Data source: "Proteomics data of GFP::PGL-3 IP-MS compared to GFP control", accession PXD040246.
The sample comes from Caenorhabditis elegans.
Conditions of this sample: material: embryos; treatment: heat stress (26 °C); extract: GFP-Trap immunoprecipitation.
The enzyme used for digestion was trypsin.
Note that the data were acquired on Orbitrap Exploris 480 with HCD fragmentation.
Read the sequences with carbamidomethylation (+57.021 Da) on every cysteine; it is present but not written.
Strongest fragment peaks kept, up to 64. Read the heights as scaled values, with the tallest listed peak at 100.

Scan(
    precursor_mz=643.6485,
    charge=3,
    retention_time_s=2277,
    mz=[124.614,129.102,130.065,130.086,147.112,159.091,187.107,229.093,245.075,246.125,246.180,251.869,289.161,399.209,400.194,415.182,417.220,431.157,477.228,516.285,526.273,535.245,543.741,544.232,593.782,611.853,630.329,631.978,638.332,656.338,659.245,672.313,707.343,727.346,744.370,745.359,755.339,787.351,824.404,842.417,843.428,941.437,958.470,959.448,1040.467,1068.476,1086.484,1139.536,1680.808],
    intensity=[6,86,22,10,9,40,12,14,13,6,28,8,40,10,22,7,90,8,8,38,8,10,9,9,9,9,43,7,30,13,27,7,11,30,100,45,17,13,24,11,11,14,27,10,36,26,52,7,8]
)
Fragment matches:
- y7, 744.370
- y4, 417.220
- b9, 1086.484
- y6, 630.329
- immonium W, 159.091
- y3, 289.161
- y5, 516.285
- b6-H2O, 638.332
- y7-NH3, 727.346
- y9, 958.470
- int(PMWED), 659.245
- b9-H2O, 1068.476
- b7-H2O, 824.404
- y4-NH3, 400.194
- y9-NH3, 941.437
- int(NN), 229.093
- b6, 656.338
- int(ED), 245.075
- y8, 843.428
- b7, 842.417
- y4-H2O, 399.209
- y10-H2O²⁺, 535.245
- b9²⁺, 543.741
- int(WED), 431.157
- b8-H2O²⁺, 477.228
ID: EGIKPMWEDVNNVQGGR [0.99]
PTMs: none; Molecular formula: C82H129N25O27S; Precursor error: +1.4 ppm; Share of listed intensity explained: 65%; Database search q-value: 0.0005; Precursor neutral mass: 1927.924 Da; Order not fixed by the main ion series: E1-M6, G15-R17